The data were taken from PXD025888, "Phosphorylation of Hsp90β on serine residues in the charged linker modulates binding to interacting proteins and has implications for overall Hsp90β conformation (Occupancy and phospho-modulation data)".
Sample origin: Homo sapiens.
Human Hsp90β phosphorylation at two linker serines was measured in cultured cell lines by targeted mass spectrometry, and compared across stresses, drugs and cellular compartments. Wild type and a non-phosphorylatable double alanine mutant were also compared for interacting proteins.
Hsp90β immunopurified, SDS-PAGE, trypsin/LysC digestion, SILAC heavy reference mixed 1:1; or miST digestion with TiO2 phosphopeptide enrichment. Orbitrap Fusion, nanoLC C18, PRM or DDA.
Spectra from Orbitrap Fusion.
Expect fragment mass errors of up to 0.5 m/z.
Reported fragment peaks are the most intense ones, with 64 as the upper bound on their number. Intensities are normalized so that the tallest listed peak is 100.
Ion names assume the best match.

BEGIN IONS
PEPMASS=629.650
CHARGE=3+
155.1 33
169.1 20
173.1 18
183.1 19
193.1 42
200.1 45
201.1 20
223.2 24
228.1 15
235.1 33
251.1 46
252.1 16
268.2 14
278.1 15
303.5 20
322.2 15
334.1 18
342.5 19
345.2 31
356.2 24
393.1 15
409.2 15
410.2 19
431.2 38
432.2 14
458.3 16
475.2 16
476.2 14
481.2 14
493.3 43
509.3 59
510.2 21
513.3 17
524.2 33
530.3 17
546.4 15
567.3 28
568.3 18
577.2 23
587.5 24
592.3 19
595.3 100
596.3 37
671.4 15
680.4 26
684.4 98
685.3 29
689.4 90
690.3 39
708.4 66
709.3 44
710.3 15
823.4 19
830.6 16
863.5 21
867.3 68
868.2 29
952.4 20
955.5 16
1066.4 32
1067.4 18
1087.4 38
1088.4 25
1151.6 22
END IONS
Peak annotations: y1 +K(+8.01) (155.1); y2 +L (268.2); y3 +Y (431.2); y4 +D (546.4); y5 +Y (709.3); y6 +N (823.4); y7 +E (952.4); y8 +N (1066.4); b2 +HL (251.1); b3 +A (322.2); b4 +S (409.2); b5 +D (524.2); b6 +A (595.3); b7 +I (708.4); b12(2+) (671.4); b15(2+) +DYL (867.3); b6-18 (577.2); a2 (223.2); a6 (567.3); a7 (680.4); y3 iso1 (432.2); b6 iso1 (596.3); y5 iso1 (710.3); y8 iso1 (1067.4)
Possible sequences:
  HLASDAIINENYDYLK(+8.01): 0.99
Modified residues: a heavy SILAC label on K16
Chemical formula: C78[13C]6H127N19[15N]2O28
Explained intensity: 41%
Protein match: Nuclear pore complex protein Nup98-Nup96 (NUP98, P52948)
Protein positions: 1653-1668